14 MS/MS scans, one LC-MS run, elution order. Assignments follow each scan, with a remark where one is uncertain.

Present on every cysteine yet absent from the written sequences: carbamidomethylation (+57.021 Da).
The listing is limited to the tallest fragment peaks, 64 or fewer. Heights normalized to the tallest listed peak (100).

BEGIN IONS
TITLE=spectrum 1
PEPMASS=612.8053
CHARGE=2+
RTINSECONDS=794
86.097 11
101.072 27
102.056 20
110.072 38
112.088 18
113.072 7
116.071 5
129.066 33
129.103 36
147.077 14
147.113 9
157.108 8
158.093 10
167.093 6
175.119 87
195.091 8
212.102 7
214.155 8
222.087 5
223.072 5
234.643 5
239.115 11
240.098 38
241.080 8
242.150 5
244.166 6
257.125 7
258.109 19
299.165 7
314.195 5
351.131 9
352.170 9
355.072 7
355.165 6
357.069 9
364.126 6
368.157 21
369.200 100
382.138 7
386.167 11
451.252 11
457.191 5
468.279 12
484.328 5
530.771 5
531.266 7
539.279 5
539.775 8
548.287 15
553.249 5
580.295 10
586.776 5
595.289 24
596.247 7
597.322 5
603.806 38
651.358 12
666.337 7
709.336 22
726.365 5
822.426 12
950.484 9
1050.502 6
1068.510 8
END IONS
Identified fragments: {"y1": 175.119, "y3": 468.279, "y4": 597.322, "y4++": 299.165, "y5": 726.365, "y8++": 548.287, "b2": 258.109, "b3": 386.167, "b8": 1050.502, "y1-H2O": 157.108, "y1-NH3": 158.093, "y2-NH3": 314.195, "y3-NH3": 451.252, "y4-NH3": 580.295, "y5-NH3": 709.336, "y6-NH3": 822.426, "y7-NH3": 950.484, "y8-H2O++": 539.279, "y8-NH3++": 539.775, "b2-H2O": 240.098, "b2-NH3": 241.080, "b3-H2O": 368.157, "a1": 102.056, "parent-H2O++": 603.806, "internal QI-CO": 214.155, "internal QI": 242.150, "internal QQ": 257.125, "L/I immonium": 86.097, "Q immonium": 101.072, "H immonium": 110.072, "R-NH3 immonium": 112.088}
Possible peptides:
1. EQQIEEHRR, 90%
Monoisotopic mass: 1223.6007 Da
Intensity explained: 56%
Backbone bonds with an ion: 7 of 8
Neutral mass: 1223.596 Da

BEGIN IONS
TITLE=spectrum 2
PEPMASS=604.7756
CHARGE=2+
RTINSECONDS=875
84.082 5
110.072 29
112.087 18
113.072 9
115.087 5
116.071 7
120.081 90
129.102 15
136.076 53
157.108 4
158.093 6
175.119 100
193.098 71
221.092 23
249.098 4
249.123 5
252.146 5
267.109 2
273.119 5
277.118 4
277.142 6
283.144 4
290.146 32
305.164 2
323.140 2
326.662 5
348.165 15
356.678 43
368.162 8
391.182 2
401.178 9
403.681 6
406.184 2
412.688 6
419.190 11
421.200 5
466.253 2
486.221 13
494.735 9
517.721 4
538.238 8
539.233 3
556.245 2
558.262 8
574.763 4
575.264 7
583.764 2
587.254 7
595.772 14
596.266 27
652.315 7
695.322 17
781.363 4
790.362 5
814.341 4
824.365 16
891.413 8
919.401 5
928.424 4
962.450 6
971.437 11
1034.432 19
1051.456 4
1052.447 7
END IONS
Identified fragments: {"y1": 175.119, "y2": 290.146, "y3": 419.190, "y5++": 356.678, "y6++": 421.200, "y7++": 494.735, "b2": 221.092, "b3": 368.162, "b6": 790.362, "b7": 919.401, "b8": 1034.432, "b8++": 517.721, "y1-H2O": 157.108, "y1-NH3": 158.093, "y2-NH3": 273.119, "y3-H2O": 401.178, "y4-NH3": 558.262, "y5-NH3": 695.322, "y5-NH3++": 348.165, "y6-NH3": 824.365, "y6-NH3++": 412.688, "y7-NH3": 971.437, "y7-NH3++": 486.221, "a2": 193.098, "a7": 891.413, "parent-H2O++": 595.772, "parent-NH3++": 596.266, "internal EH-H2O": 249.098, "internal FE-CO": 249.123, "internal EH": 267.109, "internal FE": 277.118, "internal HRED": 538.238, "H immonium": 110.072, "R-NH3 immonium": 112.087, "F immonium": 120.081, "Y immonium": 136.076}
Possible peptides:
1. GYFEHREDR, 99%
Monoisotopic mass: 1207.5370 Da
Intensity explained: 84%
Backbone bonds with an ion: 6 of 8
Neutral mass: 1207.537 Da

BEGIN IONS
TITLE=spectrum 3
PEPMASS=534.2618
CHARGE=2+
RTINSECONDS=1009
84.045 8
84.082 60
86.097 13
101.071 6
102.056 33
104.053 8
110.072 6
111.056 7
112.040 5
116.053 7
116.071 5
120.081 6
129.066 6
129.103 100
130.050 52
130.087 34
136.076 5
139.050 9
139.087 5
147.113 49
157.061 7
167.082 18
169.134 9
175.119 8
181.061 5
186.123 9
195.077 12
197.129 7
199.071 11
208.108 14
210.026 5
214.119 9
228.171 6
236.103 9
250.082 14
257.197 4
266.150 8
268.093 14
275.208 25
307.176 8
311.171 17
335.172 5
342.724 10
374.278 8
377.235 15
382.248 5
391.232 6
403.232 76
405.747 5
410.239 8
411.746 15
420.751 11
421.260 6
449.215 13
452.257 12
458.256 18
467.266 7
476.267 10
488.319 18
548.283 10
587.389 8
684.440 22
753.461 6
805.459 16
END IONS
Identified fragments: none
Possible peptides: unknown
Neutral mass: 1066.509 Da

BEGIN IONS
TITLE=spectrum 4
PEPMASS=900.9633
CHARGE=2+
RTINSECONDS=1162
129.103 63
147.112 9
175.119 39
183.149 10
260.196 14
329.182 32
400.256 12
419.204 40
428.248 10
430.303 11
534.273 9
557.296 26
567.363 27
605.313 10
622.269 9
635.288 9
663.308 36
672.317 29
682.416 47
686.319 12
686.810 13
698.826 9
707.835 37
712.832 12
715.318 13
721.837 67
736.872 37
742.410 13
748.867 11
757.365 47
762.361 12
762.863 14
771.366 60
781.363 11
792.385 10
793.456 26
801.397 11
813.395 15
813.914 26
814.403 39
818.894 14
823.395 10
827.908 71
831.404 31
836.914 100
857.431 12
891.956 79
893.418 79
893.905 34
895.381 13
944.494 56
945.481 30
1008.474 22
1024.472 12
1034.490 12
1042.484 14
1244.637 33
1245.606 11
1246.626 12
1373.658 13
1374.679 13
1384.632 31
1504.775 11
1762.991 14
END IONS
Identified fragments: none
Possible peptides: unidentified
Neutral mass: 1799.912 Da

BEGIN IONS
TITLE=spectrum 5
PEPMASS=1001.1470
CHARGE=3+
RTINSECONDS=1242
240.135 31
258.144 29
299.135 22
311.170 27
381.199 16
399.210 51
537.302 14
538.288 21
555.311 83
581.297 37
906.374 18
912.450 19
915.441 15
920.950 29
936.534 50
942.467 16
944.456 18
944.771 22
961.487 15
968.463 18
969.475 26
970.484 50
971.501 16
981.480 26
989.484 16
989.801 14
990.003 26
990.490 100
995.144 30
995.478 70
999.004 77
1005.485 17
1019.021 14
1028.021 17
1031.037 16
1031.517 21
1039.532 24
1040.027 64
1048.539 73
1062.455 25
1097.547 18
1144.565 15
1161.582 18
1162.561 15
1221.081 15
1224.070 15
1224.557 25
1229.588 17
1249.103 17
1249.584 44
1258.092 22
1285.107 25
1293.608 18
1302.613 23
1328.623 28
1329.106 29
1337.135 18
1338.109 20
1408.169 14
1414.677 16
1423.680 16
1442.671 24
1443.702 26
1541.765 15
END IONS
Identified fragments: {"y4": 555.311, "y10": 1161.582, "y10++": 581.297, "y17++": 999.004, "y18++": 1048.539, "y21++": 1229.588, "y22++": 1258.092, "y23++": 1293.608, "y24++": 1337.135, "b3": 258.144, "b10": 906.374, "b24++": 1224.070, "y4-H2O": 537.302, "y4-NH3": 538.288, "y8-H2O": 989.484, "y8-NH3": 990.490, "y10-NH3": 1144.565, "y17-H2O++": 990.003, "y18-H2O++": 1039.532, "y18-NH3++": 1040.027, "y19-NH3++": 1097.547, "y21-NH3++": 1221.081, "y22-H2O++": 1249.103, "y22-NH3++": 1249.584, "y23-NH3++": 1285.107, "y24-NH3++": 1328.623, "y27-H2O++": 1442.671, "b3-H2O": 240.135, "b4-H2O": 311.170, "parent-H2O+++": 995.144, "parent-NH3+++": 995.478, "internal SHR": 381.199}
Possible peptides:
1. VASASAGSCDVPSPFNHRPGSHLDSHRR, 90%
Monoisotopic mass: 3000.4121 Da
Intensity explained: 59%
Backbone bonds with an ion: 9 of 27
Neutral mass: 3000.419 Da

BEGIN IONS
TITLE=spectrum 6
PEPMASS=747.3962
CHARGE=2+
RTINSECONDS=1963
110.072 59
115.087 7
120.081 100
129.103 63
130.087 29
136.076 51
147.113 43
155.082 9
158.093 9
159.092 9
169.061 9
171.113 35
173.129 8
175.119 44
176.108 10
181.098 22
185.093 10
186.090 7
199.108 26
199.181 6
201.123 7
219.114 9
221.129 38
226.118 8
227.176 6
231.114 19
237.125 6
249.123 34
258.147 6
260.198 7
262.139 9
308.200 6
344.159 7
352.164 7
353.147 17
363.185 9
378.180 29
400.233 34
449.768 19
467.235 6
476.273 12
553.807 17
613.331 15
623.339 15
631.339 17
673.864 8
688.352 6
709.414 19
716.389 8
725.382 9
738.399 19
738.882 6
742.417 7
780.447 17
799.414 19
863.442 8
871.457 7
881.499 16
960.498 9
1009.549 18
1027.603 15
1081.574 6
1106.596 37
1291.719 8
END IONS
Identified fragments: {"y1": 147.113, "y2": 262.139, "y3": 363.185, "y4": 476.273, "y5": 613.331, "y6": 799.414, "y8": 1009.549, "y9": 1106.596, "y9++": 553.807, "b2": 186.090, "y1-H2O": 129.103, "y1-NH3": 130.087, "b2-NH3": 169.061, "b8-H2O": 863.442, "a2": 158.093, "parent-H2O++": 738.399, "parent-NH3++": 738.882, "internal PPI": 308.200, "internal PPIWH": 631.339, "H immonium": 110.072, "W immonium": 159.092}
Possible peptides:
1. QGTTPPIWHLTDK, 99%
Monoisotopic mass: 1492.7674 Da
Intensity explained: 36%
Backbone bonds with an ion: 9 of 12
Neutral mass: 1492.778 Da

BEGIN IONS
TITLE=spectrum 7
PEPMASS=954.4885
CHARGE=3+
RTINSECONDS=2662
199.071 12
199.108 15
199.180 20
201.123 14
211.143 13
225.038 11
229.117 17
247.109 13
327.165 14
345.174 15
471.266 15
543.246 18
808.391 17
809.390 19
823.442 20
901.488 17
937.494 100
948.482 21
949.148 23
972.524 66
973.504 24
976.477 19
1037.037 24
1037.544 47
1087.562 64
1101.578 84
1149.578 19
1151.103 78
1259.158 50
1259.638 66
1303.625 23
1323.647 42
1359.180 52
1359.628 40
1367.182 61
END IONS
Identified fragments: {"y6": 823.442, "y7": 937.494, "y9": 1149.578, "y15++": 901.488, "y17++": 972.524, "y18++": 1037.037, "y19++": 1101.578, "y20++": 1151.103, "y22++": 1259.158, "y23++": 1323.647, "y24++": 1367.182, "b3": 345.174, "b2-NH3": 199.108, "b3-H2O": 327.165, "b5-H2O": 543.246, "parent-H2O+++": 948.482, "internal EV-CO": 201.123, "internal EV": 229.117, "y18++ M+1": 1037.544}
Possible peptides:
1. KSESEVEEAAAIIAQRPDNPREFFK, 90%
Monoisotopic mass: 2860.4355 Da
Intensity explained: 63%
Backbone bonds with an ion: 11 of 24
Neutral mass: 2860.444 Da

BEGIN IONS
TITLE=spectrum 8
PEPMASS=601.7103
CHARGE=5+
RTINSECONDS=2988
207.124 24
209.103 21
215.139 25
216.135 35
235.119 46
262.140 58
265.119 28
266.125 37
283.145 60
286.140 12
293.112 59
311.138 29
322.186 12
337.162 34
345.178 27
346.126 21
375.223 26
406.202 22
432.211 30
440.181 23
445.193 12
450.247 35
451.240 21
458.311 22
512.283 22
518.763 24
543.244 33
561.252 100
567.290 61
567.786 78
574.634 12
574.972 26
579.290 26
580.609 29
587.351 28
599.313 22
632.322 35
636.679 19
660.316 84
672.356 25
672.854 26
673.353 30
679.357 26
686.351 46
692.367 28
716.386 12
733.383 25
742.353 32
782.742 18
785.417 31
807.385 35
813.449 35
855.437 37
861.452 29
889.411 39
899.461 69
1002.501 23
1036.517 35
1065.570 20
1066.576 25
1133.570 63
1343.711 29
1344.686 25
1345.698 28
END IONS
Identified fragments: {"y2": 262.140, "y3": 375.223, "y4": 512.283, "y5": 599.313, "y6": 686.351, "y7": 785.417, "y8": 899.461, "y9": 1036.517, "y9++": 518.763, "y10": 1133.570, "y10++": 567.290, "y12": 1343.711, "y12++": 672.356, "y15++": 861.452, "y15+++": 574.634, "y19+++": 733.383, "b2": 216.135, "b3": 345.178, "b4": 432.211, "b5": 561.252, "b6": 660.316, "b7": 807.385, "b5-H2O": 543.244, "a6": 632.322, "internal PH-CO": 207.124, "internal AH": 209.103, "internal PH": 235.119, "internal YE-CO": 265.119, "internal HQ": 266.125, "internal FY-CO": 283.145, "internal YE": 293.112, "internal FY": 311.138, "internal LAH": 322.186, "internal AHQ": 337.162, "internal ESE": 346.126, "internal FYE": 440.181, "internal ESEV": 445.193, "internal LAHQ": 450.247, "y12++ M+1": 672.854, "y12++ M+2": 673.353}
Possible peptides:
1. SKESEVFYELAHQLPLPHNVSSHLDK, 99%
Monoisotopic mass: 3003.5090 Da
Intensity explained: 69%
Backbone bonds with an ion: 17 of 25
Neutral mass: 3003.515 Da

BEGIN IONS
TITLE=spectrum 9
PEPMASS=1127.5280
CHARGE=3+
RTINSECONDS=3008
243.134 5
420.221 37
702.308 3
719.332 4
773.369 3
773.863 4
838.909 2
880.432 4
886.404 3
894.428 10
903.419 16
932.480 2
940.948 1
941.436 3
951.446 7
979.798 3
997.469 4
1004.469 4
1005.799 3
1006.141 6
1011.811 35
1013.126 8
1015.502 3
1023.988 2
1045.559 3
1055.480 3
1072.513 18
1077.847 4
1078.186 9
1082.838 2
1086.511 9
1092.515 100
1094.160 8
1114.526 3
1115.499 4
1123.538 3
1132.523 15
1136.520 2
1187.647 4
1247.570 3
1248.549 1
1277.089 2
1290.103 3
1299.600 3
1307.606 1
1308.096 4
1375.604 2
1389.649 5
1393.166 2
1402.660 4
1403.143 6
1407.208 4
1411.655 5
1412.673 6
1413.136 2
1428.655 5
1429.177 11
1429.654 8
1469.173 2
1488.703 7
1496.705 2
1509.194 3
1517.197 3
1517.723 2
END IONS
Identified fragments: none
Possible peptides: unassigned
Neutral mass: 3379.562 Da

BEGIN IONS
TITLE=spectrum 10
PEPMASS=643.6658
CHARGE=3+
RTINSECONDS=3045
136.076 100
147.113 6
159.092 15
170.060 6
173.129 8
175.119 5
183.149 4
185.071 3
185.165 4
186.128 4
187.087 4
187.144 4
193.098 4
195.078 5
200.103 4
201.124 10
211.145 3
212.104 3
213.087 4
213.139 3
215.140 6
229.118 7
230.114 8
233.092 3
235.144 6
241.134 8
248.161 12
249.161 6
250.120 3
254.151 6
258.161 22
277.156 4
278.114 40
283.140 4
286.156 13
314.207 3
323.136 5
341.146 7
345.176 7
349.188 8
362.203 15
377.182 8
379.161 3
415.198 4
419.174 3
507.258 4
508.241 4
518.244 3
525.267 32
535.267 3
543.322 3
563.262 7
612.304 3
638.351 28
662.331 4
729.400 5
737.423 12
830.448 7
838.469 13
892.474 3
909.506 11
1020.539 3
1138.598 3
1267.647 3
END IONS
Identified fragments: {"y1": 147.113, "y2": 248.161, "y3": 362.203, "y4": 525.267, "y5": 638.351, "y6": 737.423, "y7": 838.469, "y8": 909.506, "y11": 1267.647, "b3": 278.114, "b4": 377.182, "b5": 563.262, "b6": 662.331, "y3-NH3": 345.176, "y4-H2O": 507.258, "y4-NH3": 508.241, "y8-NH3": 892.474, "y9-NH3": 1020.539, "a3": 250.120, "a4": 349.188, "a5": 535.267, "internal TV-CO": 173.129, "internal QA": 200.103, "internal TV": 201.124, "internal TQ-H2O": 212.104, "internal VE": 229.118, "internal TQ": 230.114, "internal IY-CO": 249.161, "internal VW-CO": 258.161, "internal IY": 277.156, "internal VW": 286.156, "internal TVI": 314.207, "internal YNT": 379.161, "internal WVE": 415.198, "Y immonium": 136.076, "W immonium": 159.092}
Possible peptides:
1. GGYVWVETQATVIYNTK, 99%
Monoisotopic mass: 1927.9680 Da
Intensity explained: 78%
Backbone bonds with an ion: 12 of 16
Neutral mass: 1927.976 Da

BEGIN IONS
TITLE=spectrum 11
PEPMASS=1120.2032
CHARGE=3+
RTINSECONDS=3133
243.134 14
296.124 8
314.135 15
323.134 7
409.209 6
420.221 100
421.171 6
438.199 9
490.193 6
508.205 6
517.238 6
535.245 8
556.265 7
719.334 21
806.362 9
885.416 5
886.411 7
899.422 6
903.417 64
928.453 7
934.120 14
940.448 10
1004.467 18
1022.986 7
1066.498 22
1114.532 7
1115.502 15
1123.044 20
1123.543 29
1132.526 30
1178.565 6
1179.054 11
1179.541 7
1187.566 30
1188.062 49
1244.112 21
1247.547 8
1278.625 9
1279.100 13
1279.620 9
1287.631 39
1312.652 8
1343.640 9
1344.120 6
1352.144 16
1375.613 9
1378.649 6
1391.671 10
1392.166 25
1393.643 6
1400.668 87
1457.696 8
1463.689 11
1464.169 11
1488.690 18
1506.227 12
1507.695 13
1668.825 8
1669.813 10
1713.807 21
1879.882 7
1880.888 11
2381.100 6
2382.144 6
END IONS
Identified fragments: none
Possible peptides: no peptide assigned
Neutral mass: 3357.588 Da

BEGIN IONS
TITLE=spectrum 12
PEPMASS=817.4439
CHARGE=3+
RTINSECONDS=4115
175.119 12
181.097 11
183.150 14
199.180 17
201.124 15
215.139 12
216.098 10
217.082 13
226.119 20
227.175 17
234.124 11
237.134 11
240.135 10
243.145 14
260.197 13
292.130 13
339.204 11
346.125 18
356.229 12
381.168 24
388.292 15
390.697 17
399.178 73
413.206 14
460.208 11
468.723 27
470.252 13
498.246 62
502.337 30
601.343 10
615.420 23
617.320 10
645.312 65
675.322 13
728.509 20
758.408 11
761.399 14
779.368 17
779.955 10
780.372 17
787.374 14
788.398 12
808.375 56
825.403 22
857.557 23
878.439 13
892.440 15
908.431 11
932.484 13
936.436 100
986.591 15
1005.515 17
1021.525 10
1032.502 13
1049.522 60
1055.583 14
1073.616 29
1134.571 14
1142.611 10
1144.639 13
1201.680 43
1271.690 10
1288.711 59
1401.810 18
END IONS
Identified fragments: {"y2": 260.197, "y3": 388.292, "y4": 502.337, "y5": 615.420, "y6": 728.509, "y8": 986.591, "y9": 1073.616, "y11": 1201.680, "y11++": 601.343, "y12": 1288.711, "y13": 1401.810, "b3": 399.178, "b4": 498.246, "b5": 645.312, "b6": 808.375, "b7": 936.436, "b7++": 468.723, "b8": 1049.522, "y12-NH3": 1271.690, "b3-H2O": 381.168, "b7-NH3++": 460.208, "b8-NH3": 1032.502, "a2": 234.124, "a4": 470.252, "a5": 617.320, "a8": 1021.525, "internal LL-CO": 199.180, "internal LS": 201.124, "internal SGA": 216.098, "internal SE": 217.082, "internal LL": 227.175, "internal HV": 237.134, "internal NK": 243.145, "internal YQ": 292.130, "internal SEE": 346.125, "internal LNK": 356.229}
Possible peptides:
1. NFHVFYQLLSGASEELLNKLK, 99%
Monoisotopic mass: 2449.3005 Da
Intensity explained: 71%
Backbone bonds with an ion: 15 of 20
Neutral mass: 2449.310 Da

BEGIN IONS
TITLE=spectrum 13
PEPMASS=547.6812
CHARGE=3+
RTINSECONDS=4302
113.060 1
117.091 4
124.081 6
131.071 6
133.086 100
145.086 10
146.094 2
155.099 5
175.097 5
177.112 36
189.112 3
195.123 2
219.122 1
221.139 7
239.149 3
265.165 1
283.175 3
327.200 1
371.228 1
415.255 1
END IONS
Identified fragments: none
Possible peptides: no confident match
Neutral mass: 1640.022 Da

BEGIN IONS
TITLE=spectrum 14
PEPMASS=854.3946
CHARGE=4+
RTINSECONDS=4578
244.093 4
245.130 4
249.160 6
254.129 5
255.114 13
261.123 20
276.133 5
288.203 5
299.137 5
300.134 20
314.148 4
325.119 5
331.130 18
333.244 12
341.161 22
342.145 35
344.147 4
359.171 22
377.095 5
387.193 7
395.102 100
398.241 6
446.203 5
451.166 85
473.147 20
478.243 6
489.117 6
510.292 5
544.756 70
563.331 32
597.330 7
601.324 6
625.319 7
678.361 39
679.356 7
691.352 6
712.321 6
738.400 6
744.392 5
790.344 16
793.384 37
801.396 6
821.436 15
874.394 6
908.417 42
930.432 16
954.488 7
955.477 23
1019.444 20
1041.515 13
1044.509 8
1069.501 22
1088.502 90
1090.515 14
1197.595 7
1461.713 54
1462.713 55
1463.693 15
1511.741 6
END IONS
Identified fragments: none
Possible peptides: unidentified
Neutral mass: 3413.549 Da

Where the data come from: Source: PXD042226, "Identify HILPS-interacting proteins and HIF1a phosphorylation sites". organism=Homo sapiens. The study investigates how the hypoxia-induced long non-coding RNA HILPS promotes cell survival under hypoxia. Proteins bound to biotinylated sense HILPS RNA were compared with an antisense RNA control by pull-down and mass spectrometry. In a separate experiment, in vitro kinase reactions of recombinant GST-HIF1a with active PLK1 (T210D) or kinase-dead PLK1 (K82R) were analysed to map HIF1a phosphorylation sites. Protease: trypsin. The fragmentation method was HCD, and the measurements were made on Q Exactive.